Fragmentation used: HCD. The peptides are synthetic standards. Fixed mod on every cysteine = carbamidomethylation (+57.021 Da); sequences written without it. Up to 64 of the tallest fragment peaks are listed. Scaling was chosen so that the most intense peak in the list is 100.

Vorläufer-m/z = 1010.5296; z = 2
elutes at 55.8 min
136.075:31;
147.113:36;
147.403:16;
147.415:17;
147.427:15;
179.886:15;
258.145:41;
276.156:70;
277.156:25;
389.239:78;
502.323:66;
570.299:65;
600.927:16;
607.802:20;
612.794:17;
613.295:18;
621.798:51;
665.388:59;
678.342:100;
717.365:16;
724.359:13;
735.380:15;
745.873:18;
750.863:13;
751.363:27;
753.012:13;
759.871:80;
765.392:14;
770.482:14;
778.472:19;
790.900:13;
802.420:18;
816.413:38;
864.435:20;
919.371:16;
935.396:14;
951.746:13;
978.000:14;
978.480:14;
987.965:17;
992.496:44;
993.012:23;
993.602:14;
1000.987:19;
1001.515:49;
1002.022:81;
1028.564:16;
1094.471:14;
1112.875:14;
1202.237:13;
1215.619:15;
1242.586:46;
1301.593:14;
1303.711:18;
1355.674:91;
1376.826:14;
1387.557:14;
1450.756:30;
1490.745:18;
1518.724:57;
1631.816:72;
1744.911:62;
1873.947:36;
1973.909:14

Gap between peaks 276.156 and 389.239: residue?
The match is leucine or isoleucine (L/I): gap 113.083, residue mass 113.084.

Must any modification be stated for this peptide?
No, nothing to report.

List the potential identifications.
AIRNDFFQSYLYLLEK
ID confidence: firm, 99%
Competing matches: none

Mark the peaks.
136.08: Imm-Y
147.11: y1
258.15: y2-H2O
276.16: y2
277.16: YL internal
389.24: y3
502.32: y4
570.30: b5
612.79: b10-H2O²⁺
613.30: b10-H2O²⁺ M+1
621.80: b10²⁺
665.39: y5
678.34: b11²⁺
717.37: b6
750.86: b12-H2O²⁺
751.36: b12-NH3²⁺
759.87: b12²⁺
778.47: y6
816.41: b13²⁺
864.44: b7
992.50: b8
1001.52: precursor-H2O²⁺
1002.02: precursor-NH3²⁺
1028.56: y8
1242.59: b10
1355.67: b11
1450.76: y11
1490.75: a12
1518.72: b12
1631.82: b13
1744.91: b14
1873.95: b15

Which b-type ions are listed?
b5, b6, b7, b8, b10, b11, b12, b13, b14 and b15.

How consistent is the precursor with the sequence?
Referenced to the computed m/z of 1010.5306, the error is -0.9 ppm.

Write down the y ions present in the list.
y1, y2, y3, y4, y5, y6, y8 and y11.

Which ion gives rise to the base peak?
The signal at m/z 678.342 is annotated b11²⁺: the first 11 residues (AIRNDFFQSYL), charge 2+.